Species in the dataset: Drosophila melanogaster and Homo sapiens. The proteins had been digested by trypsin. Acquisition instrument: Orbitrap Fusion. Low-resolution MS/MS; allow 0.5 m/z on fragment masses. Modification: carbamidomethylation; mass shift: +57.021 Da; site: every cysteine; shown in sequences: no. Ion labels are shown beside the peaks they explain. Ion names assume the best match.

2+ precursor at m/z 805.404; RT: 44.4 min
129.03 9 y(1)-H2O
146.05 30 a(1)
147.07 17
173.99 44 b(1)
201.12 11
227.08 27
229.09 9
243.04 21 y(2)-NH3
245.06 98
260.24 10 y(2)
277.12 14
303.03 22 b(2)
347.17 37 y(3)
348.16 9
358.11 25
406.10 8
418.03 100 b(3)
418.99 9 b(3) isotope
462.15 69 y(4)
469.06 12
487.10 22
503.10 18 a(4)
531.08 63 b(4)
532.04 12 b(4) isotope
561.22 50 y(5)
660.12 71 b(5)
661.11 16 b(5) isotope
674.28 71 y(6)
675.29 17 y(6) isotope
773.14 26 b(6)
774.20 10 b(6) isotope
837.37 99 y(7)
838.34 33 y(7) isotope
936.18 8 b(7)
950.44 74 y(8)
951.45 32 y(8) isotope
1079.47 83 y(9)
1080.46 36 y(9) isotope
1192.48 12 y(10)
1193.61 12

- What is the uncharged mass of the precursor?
  Multiplying (m/z − 1.00728) by 2 gives a neutral mass of 1608.793 Da.

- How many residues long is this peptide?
  A total of 13 residues.

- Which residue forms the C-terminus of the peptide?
  Lysine, written K.

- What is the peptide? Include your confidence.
  (ac)-MEDLELYLVDSLK
Match probability: 99%

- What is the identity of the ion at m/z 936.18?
  m/z: 936.18 | Ion: b(7) | Description: the first 7 residues (MEDLELY), charge 1+